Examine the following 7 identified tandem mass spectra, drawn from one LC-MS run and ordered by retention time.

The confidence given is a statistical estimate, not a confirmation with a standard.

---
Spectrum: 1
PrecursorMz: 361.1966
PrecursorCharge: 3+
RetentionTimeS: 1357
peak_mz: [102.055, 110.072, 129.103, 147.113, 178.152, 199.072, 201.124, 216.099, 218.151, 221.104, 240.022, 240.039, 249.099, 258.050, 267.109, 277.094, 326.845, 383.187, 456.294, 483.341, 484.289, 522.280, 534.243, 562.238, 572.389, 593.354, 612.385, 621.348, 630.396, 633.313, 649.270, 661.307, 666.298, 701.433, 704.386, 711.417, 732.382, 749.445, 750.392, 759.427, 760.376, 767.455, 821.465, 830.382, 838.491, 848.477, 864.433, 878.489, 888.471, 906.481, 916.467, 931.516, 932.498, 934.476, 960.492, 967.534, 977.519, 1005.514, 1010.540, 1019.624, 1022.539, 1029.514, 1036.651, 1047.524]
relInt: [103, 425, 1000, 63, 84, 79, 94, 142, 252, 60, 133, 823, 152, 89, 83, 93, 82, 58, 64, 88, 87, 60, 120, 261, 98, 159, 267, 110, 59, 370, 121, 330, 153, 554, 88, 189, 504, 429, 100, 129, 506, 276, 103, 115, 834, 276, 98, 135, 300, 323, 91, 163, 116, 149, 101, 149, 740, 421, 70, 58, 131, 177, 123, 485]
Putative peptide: NEHERVVKA
Estimated confidence: 99%
Interpreted peaks:
ion	m/z
y2 +KA	218.151
y5 +RVV	572.389
y6 +E	701.433
y7 +H	838.491
y8 +E	967.534
b5	666.298
b6++ +V	383.187
b7 +V	864.433
y2-NH3	201.124
y7-NH3	821.465
b5-NH3	649.270
a2	216.099
int RVVK	483.341
int ERVV	484.289
int HERV	522.280
E immonium	102.055
H immonium	110.072

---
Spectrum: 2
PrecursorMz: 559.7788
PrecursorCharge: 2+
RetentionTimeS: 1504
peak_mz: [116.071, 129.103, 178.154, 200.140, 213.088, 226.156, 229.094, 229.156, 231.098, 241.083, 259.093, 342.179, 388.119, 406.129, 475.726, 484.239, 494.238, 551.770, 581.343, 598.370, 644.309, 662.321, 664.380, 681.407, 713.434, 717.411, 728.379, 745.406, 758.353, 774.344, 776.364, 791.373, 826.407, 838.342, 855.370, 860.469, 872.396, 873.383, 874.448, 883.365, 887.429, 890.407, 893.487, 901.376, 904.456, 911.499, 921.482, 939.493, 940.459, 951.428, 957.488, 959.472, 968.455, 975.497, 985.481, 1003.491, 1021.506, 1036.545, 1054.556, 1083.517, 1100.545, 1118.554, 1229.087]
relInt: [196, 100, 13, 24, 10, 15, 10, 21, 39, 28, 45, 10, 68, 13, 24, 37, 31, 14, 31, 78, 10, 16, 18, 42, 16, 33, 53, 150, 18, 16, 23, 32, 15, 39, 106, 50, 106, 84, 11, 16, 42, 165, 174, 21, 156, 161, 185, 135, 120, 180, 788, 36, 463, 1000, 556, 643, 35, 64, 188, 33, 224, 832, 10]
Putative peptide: EEM[+15.9949]KKNNIP
Estimated confidence: 99%
Interpreted peaks:
ion	m/z
y1 +P	116.071
y2 +I	229.156
y6	713.434
y7 +M[+15.9949]	860.469
b2 +EE	259.093
b3 +M[+15.9949]	406.129
b5 +KK	662.321
b6 +N	776.364
b7 +N	890.407
b8 +I	1003.491
b2-H2O	241.083
b3-H2O	388.119
b5-H2O	644.309
b6-H2O	758.353
b7-CH4SO	826.407
b7-H2O	872.396
b7-NH3	873.383
b8-CH4SO	939.493
b8-H2O	985.481
a2	231.098
a8	975.497
precursor	1118.554
int NNI	342.179

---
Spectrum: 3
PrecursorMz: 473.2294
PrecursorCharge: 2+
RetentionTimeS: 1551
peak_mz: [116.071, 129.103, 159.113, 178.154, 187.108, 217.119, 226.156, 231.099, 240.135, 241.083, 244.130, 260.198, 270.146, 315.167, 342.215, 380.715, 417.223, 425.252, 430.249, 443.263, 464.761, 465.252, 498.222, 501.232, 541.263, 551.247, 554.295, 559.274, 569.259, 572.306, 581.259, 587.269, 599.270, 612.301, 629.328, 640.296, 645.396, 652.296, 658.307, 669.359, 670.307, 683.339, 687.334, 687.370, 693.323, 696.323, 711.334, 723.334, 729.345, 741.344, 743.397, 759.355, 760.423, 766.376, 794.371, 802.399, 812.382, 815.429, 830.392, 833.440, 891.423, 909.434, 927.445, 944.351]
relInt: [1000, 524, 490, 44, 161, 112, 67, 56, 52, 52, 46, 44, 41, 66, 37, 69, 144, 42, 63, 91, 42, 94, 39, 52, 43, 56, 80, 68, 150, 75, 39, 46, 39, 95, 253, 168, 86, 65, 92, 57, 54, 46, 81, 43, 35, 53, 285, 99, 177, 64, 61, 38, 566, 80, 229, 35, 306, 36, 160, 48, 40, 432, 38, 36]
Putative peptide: EEEKAAATP
Estimated confidence: 90%
Interpreted peaks:
ion	m/z
y1 +P	116.071
y2 +T	217.119
y7	687.370
b5	587.269
b6 +A	658.307
b7 +A	729.345
b8 +T	830.392
y3-H2O	270.146
y7-H2O	669.359
b2-H2O	241.083
b4-H2O	498.222
b5-H2O	569.259
b6-H2O	640.296
b7-H2O	711.334
b8-H2O	812.382
a2	231.099
a5	559.274
a8	802.399
int AAT	244.130
int AAAT	315.167
int KAAA	342.215

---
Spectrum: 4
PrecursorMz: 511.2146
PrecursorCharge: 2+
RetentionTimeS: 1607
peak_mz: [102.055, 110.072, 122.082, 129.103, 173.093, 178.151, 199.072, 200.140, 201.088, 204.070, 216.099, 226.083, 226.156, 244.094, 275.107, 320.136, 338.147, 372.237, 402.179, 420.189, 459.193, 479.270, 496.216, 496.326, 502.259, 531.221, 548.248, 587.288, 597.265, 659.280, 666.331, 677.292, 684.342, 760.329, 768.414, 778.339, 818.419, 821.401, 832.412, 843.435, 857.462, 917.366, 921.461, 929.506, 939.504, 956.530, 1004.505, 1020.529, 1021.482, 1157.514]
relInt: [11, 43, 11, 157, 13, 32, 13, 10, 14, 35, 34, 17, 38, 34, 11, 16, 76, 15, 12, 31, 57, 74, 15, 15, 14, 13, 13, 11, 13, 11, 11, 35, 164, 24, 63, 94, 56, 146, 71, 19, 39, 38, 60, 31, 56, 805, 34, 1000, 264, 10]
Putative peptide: NETEQHTY
Estimated confidence: 90%
Interpreted peaks:
ion	m/z
y3 +HTY	420.189
y4 +Q	548.248
y5 +E	677.292
y6 +T	778.339
b2 +NE	244.094
y3-H2O	402.179
y4-NH3	531.221
y5-H2O	659.280
y6-H2O	760.329
b2-H2O	226.083
a2	216.099
E immonium	102.055
H immonium	110.072

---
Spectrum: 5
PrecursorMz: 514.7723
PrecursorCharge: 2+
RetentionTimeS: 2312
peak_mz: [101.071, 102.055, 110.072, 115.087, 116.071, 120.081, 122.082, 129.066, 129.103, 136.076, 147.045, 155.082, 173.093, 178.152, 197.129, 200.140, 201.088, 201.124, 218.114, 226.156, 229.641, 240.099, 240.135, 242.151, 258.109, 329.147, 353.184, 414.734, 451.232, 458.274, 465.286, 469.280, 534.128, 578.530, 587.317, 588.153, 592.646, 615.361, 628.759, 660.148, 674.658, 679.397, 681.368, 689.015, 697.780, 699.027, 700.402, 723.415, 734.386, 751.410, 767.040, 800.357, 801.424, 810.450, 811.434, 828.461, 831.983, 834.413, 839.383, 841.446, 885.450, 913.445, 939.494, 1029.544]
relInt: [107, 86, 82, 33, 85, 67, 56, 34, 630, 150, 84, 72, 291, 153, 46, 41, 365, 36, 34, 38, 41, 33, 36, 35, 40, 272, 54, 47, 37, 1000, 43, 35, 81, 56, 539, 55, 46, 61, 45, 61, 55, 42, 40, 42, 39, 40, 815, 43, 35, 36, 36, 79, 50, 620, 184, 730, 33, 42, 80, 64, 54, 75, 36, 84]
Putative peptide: AEQLEPRVS
Estimated confidence: 98%
Interpreted peaks:
ion	m/z
y4	458.274
y4++	229.641
y5 +E	587.317
y6 +L	700.402
y7 +Q	828.461
y7++	414.734
b2 +AE	201.088
b3 +Q	329.147
y7-H2O	810.450
y7-NH3	811.434
y8-H2O	939.494
a2	173.093
int EQ-H2O	240.099
int QL	242.151
int EQ	258.109
Q immonium	101.071
E immonium	102.055

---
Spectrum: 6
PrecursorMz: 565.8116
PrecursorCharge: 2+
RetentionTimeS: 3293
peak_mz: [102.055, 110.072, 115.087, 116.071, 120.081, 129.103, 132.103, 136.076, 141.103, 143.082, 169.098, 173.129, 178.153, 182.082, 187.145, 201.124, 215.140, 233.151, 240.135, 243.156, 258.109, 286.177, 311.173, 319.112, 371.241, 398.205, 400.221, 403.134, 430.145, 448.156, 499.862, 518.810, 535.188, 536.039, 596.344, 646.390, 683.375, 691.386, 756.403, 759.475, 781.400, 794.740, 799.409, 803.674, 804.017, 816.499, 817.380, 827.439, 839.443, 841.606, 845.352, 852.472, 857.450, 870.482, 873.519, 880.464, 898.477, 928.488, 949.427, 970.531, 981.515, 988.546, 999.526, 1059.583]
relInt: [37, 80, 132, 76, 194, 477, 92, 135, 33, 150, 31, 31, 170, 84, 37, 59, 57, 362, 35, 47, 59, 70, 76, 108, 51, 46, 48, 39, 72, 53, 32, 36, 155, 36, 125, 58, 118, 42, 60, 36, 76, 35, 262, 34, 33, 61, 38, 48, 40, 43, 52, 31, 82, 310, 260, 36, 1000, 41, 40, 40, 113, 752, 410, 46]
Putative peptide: AADGGLRASVTL
Estimated confidence: 99%
Interpreted peaks:
ion	m/z
y1 +L	132.103
y2 +T	233.151
y6	646.390
y7 +L	759.475
y8 +G	816.499
y9 +G	873.519
y10 +D	988.546
y11 +A	1059.583
b2 +AA	143.082
b3 +D	258.109
b9	799.409
b10 +V	898.477
b11 +T	999.526
y2-H2O	215.140
y10-H2O	970.531
b9-H2O	781.400
b10-H2O	880.464
b11-H2O	981.515
a2	115.087
a10	870.482
int VT-CO	173.129
int VT	201.124

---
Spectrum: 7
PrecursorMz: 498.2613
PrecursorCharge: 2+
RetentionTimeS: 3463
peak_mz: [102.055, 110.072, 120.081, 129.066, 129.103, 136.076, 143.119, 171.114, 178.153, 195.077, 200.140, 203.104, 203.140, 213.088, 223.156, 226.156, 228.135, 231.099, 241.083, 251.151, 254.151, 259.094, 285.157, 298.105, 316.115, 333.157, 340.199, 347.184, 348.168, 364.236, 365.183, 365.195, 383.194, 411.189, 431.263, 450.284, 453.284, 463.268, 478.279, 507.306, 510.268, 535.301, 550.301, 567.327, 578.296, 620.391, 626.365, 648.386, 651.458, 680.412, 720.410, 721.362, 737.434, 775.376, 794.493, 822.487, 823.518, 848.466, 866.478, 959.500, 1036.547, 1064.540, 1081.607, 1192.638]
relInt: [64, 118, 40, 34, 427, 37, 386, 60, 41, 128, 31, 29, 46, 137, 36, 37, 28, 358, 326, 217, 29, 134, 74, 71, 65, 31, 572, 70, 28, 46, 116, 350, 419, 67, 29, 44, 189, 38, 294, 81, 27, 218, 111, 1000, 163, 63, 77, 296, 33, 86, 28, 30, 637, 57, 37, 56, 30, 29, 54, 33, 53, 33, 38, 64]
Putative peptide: EEGINIHLA
Estimated confidence: 99%
Interpreted peaks:
ion	m/z
y2 +LA	203.140
y3 +H	340.199
y4 +I	453.284
y5 +N	567.327
y6 +I	680.412
y7 +G	737.434
y8 +E	866.478
b2 +EE	259.094
b3 +G	316.115
y5-NH3	550.301
y7-NH3	720.410
y8-H2O	848.466
b2-H2O	241.083
b3-H2O	298.105
b4-H2O	411.189
b7-H2O	775.376
a1	102.055
a2	231.099
int GI-CO	143.119
int GI	171.114
int IN-CO	200.140
int IH-CO	223.156
int IN	228.135
int IH	251.151
int GIN	285.157
int IHL	364.236
int NIH	365.195
int INIH	478.279
H immonium	110.072

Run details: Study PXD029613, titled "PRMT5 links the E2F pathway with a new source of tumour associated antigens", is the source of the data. The sample material stems from Homo sapiens. Sample conditions: strain: HCT116; material: colon cancer cells. Protease digestion: not performed. The instrument used was Orbitrap Fusion Lumos.